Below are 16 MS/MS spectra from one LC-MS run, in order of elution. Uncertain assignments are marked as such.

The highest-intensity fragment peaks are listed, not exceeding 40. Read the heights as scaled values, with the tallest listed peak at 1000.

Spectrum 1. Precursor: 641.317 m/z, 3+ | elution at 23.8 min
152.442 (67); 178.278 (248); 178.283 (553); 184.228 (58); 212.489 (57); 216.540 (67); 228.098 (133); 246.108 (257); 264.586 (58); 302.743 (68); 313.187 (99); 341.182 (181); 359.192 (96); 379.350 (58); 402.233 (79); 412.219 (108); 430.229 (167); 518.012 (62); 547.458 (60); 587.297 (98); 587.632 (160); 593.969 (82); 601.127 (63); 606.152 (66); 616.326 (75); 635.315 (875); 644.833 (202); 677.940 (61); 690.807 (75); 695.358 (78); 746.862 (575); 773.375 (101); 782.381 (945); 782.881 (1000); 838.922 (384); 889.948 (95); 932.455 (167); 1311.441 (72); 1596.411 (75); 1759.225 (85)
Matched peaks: -
Candidate: none found

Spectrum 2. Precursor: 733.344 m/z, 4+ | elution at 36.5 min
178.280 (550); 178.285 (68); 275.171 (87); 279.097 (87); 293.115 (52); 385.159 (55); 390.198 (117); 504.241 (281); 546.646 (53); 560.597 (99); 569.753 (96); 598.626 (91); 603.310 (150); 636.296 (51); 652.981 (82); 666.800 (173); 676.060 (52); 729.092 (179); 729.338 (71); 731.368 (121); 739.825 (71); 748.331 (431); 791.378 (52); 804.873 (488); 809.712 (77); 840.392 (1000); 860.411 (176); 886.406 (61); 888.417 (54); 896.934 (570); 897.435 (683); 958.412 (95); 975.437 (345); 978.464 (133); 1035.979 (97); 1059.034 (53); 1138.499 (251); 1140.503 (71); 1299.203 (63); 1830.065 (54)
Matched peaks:
m/z 275.171: y2
m/z 279.097: internal DY
m/z 390.198: y3
m/z 504.241: y4
m/z 560.597: b15+++
m/z 569.753: y9++
m/z 603.310: y5
m/z 666.800: b12++
m/z 729.092: precursor-NH3++++
m/z 729.338: precursor-NH3++++ isotope
m/z 731.368: y6
m/z 739.825: b13-NH3++
m/z 748.331: b13++
m/z 791.378: y13-NH3++
m/z 804.873: b14++
m/z 809.712: b21+++
m/z 840.392: b15++
m/z 860.411: y7
m/z 888.417: b16-NH3++
m/z 896.934: b16++
m/z 897.435: b16++ isotope
m/z 958.412: y8-NH3
m/z 975.437: y8
m/z 978.464: b17++
m/z 1035.979: b18++
m/z 1138.499: y9
Candidate: IINQSNHHSEGDYIALYDEQVNDQK
Estimated probability: 0.99
Chemical formula: C125H188N36O46; From protein: Nicotinate phosphoribosyltransferase (pncB, O32090)

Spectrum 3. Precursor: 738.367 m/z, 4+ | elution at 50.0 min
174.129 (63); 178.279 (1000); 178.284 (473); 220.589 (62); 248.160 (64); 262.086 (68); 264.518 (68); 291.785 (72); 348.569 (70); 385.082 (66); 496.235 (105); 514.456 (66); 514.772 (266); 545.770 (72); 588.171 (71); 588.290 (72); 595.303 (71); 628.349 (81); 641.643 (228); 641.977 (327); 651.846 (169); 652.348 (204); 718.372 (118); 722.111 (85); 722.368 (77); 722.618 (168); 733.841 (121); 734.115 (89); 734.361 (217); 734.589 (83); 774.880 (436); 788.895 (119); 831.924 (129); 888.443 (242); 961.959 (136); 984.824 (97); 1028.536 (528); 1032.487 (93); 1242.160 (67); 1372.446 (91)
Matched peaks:
m/z 248.160: y2
m/z 496.235: b8++
m/z 514.772: y10++
m/z 545.770: b9++
m/z 588.290: y11++
m/z 595.303: b10++
m/z 641.643: b16+++
m/z 641.977: b16+++ isotope
m/z 651.846: b11++
m/z 652.348: b11++ isotope
m/z 718.372: y7
m/z 722.368: precursor-CH4SO++++
m/z 722.618: precursor-CH4SO++++ isotope
m/z 734.115: precursor-NH3++++
m/z 734.361: precursor-NH3++++ isotope
m/z 774.880: b13++
m/z 888.443: b15++
m/z 961.959: b16++
m/z 1028.536: y10
Candidate: IVEHYHPDVVIMDINM[+15.9949]PNVNGVEATK
Estimated probability: 0.90
Chemical formula: C129H204N34O41S2; From protein: Transcriptional regulatory protein DegU (degU, P13800)

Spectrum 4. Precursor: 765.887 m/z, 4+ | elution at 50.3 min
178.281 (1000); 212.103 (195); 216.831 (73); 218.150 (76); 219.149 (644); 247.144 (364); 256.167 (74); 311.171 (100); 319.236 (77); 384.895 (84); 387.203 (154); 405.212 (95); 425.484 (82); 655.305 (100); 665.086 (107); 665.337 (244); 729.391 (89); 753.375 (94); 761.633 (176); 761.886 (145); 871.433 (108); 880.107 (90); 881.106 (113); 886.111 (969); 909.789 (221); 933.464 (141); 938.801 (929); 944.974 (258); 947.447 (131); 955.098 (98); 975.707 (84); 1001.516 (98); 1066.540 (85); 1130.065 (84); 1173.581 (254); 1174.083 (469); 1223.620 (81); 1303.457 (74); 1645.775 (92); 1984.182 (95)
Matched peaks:
m/z 212.103: internal PN
m/z 218.150: y2
m/z 219.149: a2
m/z 247.144: b2
m/z 311.171: internal PNV
m/z 387.203: b4-H2O
m/z 405.212: b4
m/z 655.305: internal PNVSQE
m/z 729.391: y13++
m/z 761.633: precursor-NH3++++
m/z 761.886: precursor-NH3++++ isotope
m/z 886.111: y24+++
m/z 909.789: y25+++
m/z 938.801: y26+++
m/z 944.974: y17++
m/z 1001.516: y18++
m/z 1130.065: y20++
m/z 1173.581: y21++
m/z 1174.083: y21++ isotope
Candidate: FVSAPNVSQELNTTDVKIEGHFTAQEAK
Estimated probability: 0.90
Chemical formula: C134H210N36O46; From protein: Protein translocase subunit SecDF (secDF, O32047)

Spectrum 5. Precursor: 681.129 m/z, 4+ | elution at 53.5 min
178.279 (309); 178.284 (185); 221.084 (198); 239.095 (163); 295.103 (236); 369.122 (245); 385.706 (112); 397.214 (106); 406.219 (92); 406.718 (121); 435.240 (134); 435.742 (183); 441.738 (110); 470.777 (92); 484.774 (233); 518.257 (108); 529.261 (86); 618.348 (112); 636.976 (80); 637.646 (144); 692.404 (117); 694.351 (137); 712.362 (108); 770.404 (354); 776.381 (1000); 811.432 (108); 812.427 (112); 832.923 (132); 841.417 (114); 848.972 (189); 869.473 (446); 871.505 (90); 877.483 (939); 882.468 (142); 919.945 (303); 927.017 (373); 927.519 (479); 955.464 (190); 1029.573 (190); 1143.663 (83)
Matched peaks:
m/z 385.706: b8++
m/z 435.240: b9++
m/z 484.774: b10++
m/z 618.348: y18+++
m/z 692.404: y13++
m/z 770.404: b8
m/z 848.972: y16++
m/z 869.473: b9
m/z 871.505: y7
m/z 877.483: y17++
m/z 927.017: y18++
m/z 927.519: y18++ isotope
m/z 1029.573: y9
Candidate: LKDPSSAAVVGGQQAGLLTGPLYTIHK
Estimated probability: 0.90
Chemical formula: C122H201N33O37; From protein: Putative cysteine ligase BshC (bshC, P55342)

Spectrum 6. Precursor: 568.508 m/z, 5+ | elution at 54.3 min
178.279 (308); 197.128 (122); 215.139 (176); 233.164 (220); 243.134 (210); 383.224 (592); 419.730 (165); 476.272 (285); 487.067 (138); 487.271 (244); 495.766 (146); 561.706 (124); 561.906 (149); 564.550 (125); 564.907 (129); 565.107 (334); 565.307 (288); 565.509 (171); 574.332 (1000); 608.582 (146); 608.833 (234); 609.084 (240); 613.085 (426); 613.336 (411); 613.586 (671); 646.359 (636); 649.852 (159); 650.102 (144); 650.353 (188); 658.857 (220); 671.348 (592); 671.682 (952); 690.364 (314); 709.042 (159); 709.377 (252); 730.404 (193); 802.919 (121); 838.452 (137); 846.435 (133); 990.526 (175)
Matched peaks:
m/z 197.128: internal PV
m/z 215.139: a2
m/z 243.134: b2
m/z 383.224: y12+++
m/z 419.730: y9++
m/z 476.272: y10++
m/z 487.271: y16+++
m/z 564.907: precursor-H2O^5
m/z 565.107: precursor-NH3^5
m/z 565.307: precursor-NH3^5 isotope
m/z 565.509: precursor-NH3^5 2nd isotope
m/z 574.332: y12++
m/z 646.359: y14++
m/z 690.364: b12++
m/z 730.404: y16++
m/z 802.919: b15++
m/z 838.452: y9
m/z 846.435: b16++
Candidate: ELFPDITVHVVEPAGSPVLSGGKPGAHK
Estimated probability: 0.90
Chemical formula: C129H204N34O38; From protein: Probable cysteine synthase (ytkP, O34476)

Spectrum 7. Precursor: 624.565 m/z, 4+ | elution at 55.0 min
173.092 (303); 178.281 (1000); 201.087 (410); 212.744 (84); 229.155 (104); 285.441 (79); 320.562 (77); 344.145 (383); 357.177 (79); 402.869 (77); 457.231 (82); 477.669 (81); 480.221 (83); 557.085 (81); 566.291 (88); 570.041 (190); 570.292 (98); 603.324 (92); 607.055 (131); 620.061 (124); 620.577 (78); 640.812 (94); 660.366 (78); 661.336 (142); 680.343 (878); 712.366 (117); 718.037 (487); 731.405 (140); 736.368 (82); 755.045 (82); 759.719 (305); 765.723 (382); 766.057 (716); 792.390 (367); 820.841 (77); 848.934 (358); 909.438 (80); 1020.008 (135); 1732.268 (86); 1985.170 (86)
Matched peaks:
m/z 173.092: a2
m/z 201.087: b2
m/z 357.177: internal LGAD
m/z 566.291: y15+++
m/z 603.324: y11++
m/z 620.061: precursor-H2O++++
m/z 660.366: y6
m/z 731.405: y7
m/z 765.723: y21+++
m/z 766.057: y21+++ isotope
m/z 792.390: y14++
m/z 848.934: y15++
m/z 909.438: b17-H2O++
Candidate: AEELGADIIC[+71.0371]FGHSHIAGSEVLR
Estimated probability: 0.90

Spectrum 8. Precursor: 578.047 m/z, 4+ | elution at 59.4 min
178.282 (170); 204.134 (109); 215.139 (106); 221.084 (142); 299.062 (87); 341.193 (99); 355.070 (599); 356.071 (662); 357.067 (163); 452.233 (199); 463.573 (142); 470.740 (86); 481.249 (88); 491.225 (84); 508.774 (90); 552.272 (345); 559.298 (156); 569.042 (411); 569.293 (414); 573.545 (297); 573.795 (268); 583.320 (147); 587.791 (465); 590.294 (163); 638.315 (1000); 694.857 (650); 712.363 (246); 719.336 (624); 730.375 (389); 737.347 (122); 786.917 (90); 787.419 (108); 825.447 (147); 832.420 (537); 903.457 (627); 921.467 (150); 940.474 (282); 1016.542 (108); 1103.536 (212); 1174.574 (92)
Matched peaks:
m/z 204.134: y2
m/z 215.139: a2
m/z 341.193: y3
m/z 452.233: b8-H2O++
m/z 463.573: y12+++
m/z 470.740: y8++
m/z 491.225: b4-H2O
m/z 508.774: b9-H2O++
m/z 552.272: y9++
m/z 559.298: b10-H2O++
m/z 573.545: precursor-H2O++++
m/z 573.795: precursor-NH3++++
m/z 583.320: y5
m/z 587.791: y10++
m/z 590.294: b5-H2O
m/z 638.315: y11++
m/z 694.857: y12++
m/z 712.363: y6
m/z 719.336: b6-H2O
m/z 730.375: y13++
m/z 737.347: b6
m/z 786.917: y14++
m/z 787.419: y14++ isotope
m/z 825.447: y7
m/z 832.420: b7-H2O
m/z 903.457: b8-H2O
m/z 921.467: b8
m/z 940.474: y8
m/z 1016.542: b9-H2O
m/z 1103.536: y9
m/z 1174.574: y10
Candidate: ELEHVEIALTAYDIEELHGK
Estimated probability: 0.99
Chemical formula: C103H161N25O35; From protein: Chromosome partition protein Smc (smc, P51834)

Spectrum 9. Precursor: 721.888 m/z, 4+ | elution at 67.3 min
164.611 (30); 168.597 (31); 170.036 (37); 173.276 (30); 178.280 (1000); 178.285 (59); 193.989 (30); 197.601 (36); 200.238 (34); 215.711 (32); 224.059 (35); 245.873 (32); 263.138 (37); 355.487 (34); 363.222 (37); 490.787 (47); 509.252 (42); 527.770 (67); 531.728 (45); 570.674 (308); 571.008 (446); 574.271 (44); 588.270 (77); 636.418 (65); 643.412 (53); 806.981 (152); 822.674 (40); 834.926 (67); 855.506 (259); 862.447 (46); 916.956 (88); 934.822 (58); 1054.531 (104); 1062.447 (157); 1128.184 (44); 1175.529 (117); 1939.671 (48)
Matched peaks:
m/z 531.728: b9++
m/z 570.674: y15+++
m/z 571.008: y15+++ isotope
m/z 588.270: b10++
m/z 806.981: y14++
m/z 855.506: y15++
m/z 1062.447: b9
m/z 1175.529: b10
Candidate: VFNREDGDELPPGVNQLVRVYIVQK
Estimated probability: 0.60

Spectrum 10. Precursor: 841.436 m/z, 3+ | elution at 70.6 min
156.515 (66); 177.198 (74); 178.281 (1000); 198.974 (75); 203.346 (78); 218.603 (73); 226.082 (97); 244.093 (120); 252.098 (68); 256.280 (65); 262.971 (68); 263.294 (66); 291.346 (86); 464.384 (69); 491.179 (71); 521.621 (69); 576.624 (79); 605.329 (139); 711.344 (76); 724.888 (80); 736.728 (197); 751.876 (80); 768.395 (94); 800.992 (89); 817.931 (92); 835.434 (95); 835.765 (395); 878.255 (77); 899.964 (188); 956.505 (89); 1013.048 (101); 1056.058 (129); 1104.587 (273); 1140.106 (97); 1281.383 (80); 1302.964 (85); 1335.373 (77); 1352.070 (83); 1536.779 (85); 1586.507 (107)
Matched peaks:
m/z 226.082: b2-H2O
m/z 244.093: b2
m/z 605.329: y5
m/z 736.728: y19+++
m/z 768.395: y13++
m/z 817.931: y14++
m/z 835.434: precursor-H2O+++
m/z 835.765: precursor-NH3+++
m/z 1056.058: y18++
m/z 1104.587: y19++
m/z 1140.106: y20++
Candidate: ENAPSILYVTHHAEEILPVFDK
Estimated probability: 0.90
Chemical formula: C116H176N28O35; From protein: Uncharacterized ABC transporter ATP-binding protein YlmA (ylmA, O31723)

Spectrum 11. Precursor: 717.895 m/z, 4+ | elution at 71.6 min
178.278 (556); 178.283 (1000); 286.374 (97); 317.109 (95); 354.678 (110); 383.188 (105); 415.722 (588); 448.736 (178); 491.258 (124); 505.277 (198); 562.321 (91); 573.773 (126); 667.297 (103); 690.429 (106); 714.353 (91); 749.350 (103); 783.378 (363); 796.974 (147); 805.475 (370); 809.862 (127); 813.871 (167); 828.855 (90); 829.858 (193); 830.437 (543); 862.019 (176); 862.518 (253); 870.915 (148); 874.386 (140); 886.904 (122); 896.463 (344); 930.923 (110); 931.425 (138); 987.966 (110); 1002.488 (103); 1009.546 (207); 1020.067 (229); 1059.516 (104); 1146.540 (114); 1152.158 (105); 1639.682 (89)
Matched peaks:
m/z 317.109: internal SGGD
m/z 415.722: y7++
m/z 491.258: y4
m/z 573.773: y11++
m/z 690.429: b7
m/z 805.475: b16++
m/z 830.437: y7
m/z 862.019: b17++
m/z 862.518: b17++ isotope
m/z 1002.488: y9
m/z 1020.067: b21++
m/z 1059.516: y10
m/z 1146.540: y11
Candidate: VLIVAHGAAIHALLTEISGGDPELQSTR
Estimated probability: 0.90
Chemical formula: C126H210N36O40; From protein: Uncharacterized phosphatase PhoE (phoE, O07617)

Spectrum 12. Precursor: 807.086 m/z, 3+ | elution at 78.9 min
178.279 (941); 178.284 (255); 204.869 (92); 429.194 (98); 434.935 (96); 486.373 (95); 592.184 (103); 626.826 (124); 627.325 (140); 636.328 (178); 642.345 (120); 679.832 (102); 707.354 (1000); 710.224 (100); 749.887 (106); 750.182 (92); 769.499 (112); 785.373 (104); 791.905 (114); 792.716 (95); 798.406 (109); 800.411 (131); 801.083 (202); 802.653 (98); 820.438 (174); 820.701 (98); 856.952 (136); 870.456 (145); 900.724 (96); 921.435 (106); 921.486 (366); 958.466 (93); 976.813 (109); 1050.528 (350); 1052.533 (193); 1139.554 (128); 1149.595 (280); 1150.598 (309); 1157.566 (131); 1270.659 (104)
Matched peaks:
m/z 626.826: b12-H2O++
m/z 627.325: b12-H2O++ isotope
m/z 642.345: b6
m/z 707.354: y6
m/z 749.887: b14++
m/z 800.411: b15++
m/z 801.083: precursor-H2O+++
m/z 820.438: y7
m/z 856.952: b16++
m/z 870.456: b8
m/z 921.486: y8
m/z 1050.528: y9
m/z 1139.554: b11-H2O
m/z 1149.595: y10
m/z 1150.598: y10 isotope
m/z 1157.566: b11
m/z 1270.659: b12
Candidate: AKDDVIEVEGTIVETLPNAMFK
Estimated probability: 0.90
Chemical formula: C107H175N25O36S; From protein: Translation initiation factor IF-1 (infA, P20458)

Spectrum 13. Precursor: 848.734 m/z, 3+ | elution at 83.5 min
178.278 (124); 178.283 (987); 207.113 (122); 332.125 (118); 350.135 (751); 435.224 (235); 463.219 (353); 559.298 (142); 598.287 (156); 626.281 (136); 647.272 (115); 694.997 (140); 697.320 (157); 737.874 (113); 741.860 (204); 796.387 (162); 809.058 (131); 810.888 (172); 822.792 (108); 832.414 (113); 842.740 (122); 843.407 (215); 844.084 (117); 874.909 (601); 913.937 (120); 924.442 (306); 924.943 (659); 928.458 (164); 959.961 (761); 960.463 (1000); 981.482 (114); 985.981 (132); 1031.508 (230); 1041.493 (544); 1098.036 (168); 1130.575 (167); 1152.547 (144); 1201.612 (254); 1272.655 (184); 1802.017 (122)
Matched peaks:
m/z 207.113: a2
m/z 332.125: b3-H2O
m/z 350.135: b3
m/z 435.224: a4
m/z 463.219: b4
m/z 559.298: y4
m/z 598.287: a5
m/z 626.281: b5
m/z 697.320: b6
m/z 796.387: b7
m/z 832.414: y6
m/z 874.909: y15++
m/z 924.442: y16++
m/z 924.943: y16++ isotope
m/z 959.961: y17++
m/z 960.463: y7
m/z 1031.508: y8
m/z 1041.493: y18++
m/z 1098.036: y19++
m/z 1130.575: y9
m/z 1201.612: y10
m/z 1272.655: y11
Candidate: FSDLYAVEM[+15.9949]EAAAVAQVC[+71.0371]HQFK
Estimated probability: 0.90
From protein: 5'-methylthioadenosine/S-adenosylhomocysteine nucleosidase (mtnN, O32028)

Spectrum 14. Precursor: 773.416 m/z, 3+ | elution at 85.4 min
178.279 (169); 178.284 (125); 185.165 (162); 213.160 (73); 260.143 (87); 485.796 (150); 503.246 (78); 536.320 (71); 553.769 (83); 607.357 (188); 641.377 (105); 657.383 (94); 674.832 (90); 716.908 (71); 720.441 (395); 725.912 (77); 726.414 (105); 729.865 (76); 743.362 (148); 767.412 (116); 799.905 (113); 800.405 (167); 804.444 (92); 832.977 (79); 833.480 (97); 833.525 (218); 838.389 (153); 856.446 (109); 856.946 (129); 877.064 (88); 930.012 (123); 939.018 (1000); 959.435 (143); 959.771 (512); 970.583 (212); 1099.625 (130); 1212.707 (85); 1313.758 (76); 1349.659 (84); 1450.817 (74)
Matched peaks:
m/z 260.143: internal MK
m/z 485.796: y8++
m/z 503.246: b9++
m/z 536.320: y4
m/z 553.769: b10++
m/z 607.357: y5
m/z 657.383: y11++
m/z 674.832: b12++
m/z 716.908: y12-H2O++
m/z 720.441: y6
m/z 725.912: y12++
m/z 726.414: y12++ isotope
m/z 743.362: b13++
m/z 767.412: precursor-H2O+++
m/z 799.905: b14++
m/z 800.405: b14++ isotope
m/z 832.977: y14++
m/z 833.480: y14++ isotope
m/z 833.525: y7
m/z 856.446: b15++
m/z 856.946: b15++ isotope
m/z 930.012: y16-H2O++
m/z 939.018: y16++
m/z 970.583: y8
m/z 1099.625: y9
m/z 1212.707: y10
m/z 1313.758: y11
m/z 1450.817: y12
Candidate: [-17.0265]-QAMKPDTIHTLEHLLAFTIR
Estimated probability: 0.99
Chemical formula: C105H168N28O29S; From protein: S-ribosylhomocysteine lyase (luxS, O34667)

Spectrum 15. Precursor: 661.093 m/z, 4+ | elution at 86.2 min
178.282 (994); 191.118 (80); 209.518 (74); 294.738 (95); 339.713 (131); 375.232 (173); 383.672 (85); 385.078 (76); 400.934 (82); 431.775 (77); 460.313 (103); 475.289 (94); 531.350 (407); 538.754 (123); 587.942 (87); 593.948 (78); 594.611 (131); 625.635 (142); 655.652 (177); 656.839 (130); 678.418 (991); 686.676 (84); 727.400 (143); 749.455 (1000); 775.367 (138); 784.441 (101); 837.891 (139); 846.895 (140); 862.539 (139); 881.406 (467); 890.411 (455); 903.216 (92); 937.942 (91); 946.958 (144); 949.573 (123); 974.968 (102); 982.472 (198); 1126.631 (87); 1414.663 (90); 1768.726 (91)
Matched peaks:
m/z 339.713: y6++
m/z 375.232: y7++
m/z 678.418: y6
m/z 749.455: y7
Candidate: KLEGISYDEM[+15.9949]LELANLGAGVLHPR
Estimated probability: 0.35
Competing matches: KLEGISYDEM[+15.9949]LELANGLAGVLHPR, probability 0.20

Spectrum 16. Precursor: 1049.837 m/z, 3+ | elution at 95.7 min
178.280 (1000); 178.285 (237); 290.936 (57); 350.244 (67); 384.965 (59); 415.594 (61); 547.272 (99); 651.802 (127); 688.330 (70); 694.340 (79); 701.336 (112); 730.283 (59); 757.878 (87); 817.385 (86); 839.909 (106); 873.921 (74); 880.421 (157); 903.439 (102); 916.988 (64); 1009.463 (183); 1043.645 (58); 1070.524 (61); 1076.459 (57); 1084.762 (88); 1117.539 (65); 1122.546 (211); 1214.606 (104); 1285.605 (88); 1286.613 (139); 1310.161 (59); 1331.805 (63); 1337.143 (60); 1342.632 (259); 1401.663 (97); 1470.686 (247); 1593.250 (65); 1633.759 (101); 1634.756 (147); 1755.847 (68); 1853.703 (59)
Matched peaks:
m/z 547.272: y5
m/z 651.802: b12++
m/z 688.330: internal PYQEAV
m/z 694.340: y6
m/z 701.336: b13++
m/z 757.878: b14++
m/z 817.385: b7
m/z 873.921: y15++
m/z 880.421: y7
m/z 903.439: b17++
m/z 1009.463: y8
m/z 1122.546: y9
m/z 1285.605: y10
m/z 1286.613: y10 isotope
m/z 1342.632: y11
m/z 1401.663: b13
m/z 1470.686: y13
m/z 1633.759: y14
m/z 1634.756: y14 isotope
Candidate: ENGKPYQEAVGEVLYGAGYIEWFAEEAK
Estimated probability: 0.90
Chemical formula: C145H207N33O46; From protein: Succinate-semialdehyde dehydrogenase [NADP(+)] (gabD, P94428)

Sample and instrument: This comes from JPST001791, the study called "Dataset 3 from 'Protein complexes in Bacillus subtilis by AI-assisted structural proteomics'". Material from Bacillus subtilis subsp. subtilis str. 168 was analysed. Recorded for this sample: strain: 168; material: cells, soluble proteome; treatment: in-cell crosslinking with DSSO; extract: crosslinked peptides enriched by cation exchange and size exclusion chromatography. Protein digestion was performed with trypsin. The instrument was Orbitrap Fusion Lumos.